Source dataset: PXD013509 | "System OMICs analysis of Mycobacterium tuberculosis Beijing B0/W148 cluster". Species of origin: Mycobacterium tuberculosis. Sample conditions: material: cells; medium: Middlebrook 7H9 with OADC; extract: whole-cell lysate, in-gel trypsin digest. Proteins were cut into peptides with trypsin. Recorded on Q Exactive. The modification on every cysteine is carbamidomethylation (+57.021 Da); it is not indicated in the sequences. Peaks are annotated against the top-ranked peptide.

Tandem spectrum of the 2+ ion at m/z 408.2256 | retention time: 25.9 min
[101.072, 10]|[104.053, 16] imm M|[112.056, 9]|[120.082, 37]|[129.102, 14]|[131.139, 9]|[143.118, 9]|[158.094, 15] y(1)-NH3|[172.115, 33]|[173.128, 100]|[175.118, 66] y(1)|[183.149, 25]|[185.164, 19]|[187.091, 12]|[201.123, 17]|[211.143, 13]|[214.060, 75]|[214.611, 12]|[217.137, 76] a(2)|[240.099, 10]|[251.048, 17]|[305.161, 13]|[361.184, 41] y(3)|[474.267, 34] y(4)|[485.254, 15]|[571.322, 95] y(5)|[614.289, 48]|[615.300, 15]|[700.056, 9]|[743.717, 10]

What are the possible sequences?
* MLPLADR	95%

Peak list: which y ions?
y1, y3, y4 and y5.

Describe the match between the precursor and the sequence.
The calculated value is m/z 408.2258, and the resulting error is -0.6 ppm.